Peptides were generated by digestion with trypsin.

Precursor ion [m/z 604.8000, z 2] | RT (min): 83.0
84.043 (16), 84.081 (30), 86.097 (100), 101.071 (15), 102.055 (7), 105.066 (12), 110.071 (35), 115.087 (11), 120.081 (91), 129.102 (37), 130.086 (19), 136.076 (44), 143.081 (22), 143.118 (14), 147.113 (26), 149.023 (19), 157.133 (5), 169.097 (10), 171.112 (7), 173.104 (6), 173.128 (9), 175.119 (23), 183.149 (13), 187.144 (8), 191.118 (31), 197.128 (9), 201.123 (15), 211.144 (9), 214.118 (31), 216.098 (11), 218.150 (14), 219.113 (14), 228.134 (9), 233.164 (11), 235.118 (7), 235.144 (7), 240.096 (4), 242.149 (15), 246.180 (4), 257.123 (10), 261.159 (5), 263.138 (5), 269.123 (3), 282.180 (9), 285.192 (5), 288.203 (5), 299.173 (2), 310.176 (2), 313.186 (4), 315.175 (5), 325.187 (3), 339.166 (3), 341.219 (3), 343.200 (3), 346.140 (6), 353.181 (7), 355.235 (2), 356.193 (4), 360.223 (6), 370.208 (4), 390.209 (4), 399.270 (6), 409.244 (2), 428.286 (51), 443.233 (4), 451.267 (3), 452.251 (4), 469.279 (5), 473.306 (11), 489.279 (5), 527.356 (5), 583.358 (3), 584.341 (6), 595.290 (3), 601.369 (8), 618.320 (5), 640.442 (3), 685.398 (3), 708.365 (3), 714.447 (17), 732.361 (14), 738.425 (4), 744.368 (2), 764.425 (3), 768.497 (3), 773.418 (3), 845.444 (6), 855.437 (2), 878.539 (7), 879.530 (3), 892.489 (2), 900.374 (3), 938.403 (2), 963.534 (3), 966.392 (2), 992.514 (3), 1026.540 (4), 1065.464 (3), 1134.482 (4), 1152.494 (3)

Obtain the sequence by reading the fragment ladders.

Charge 2+ and m/z 604.8000 put the neutral mass of the precursor at 1207.585 Da.

With water plus a proton (19.018) as the starting point, the y ladder from the C-terminus reads:
y1 175.119: +156.101 = R
y3 390.209: +215.090 = a gap, perhaps N + T, or Q + S
y4 489.279: +99.070 = V
y5 618.320: +129.041 = E
y6 732.361: +114.041 = N
y7 845.444: +113.083 = L/I
y8 992.514: +147.070 = F
From: last y ion; to: whole peptide (MH+); difference: 216.08 = a gap, perhaps D + T, or E + S

So far the sequence reads <216.08>FLNEV<215.090>R, with masses in place of the unread parts. L = Leu or Ile.

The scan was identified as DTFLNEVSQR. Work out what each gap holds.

DT weighs 216.075, for the gap of 216.08.
SQ weighs 215.091, for the gap of 215.090.
Total: 1207.583 Da calculated, 1207.585 Da from the precursor.

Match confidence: very high, 98%
Annotation: 84.043 [imm E-H2O]; 86.097 [imm L/I]; 101.071 [imm Q]; 102.055 [imm E]; 120.081 [imm F]; 175.119 [y1]; 346.140 [b3-H2O]; 390.209 [y3]; 489.279 [y4]; 618.320 [y5]; 732.361 [y6]; 845.444 [y7]; 992.514 [y8]
Probable second peptide in the scan: AAAVQQLVPLAK, charge 2, m/z 604.87; its peaks: 143.081 [b2]; 147.113 [y1]; 214.118 [b3]; 218.150 [y2]; 313.186 [b4]; 428.286 [y4]; 527.356 [y5]; 640.442 [y6]; 768.497 [y7]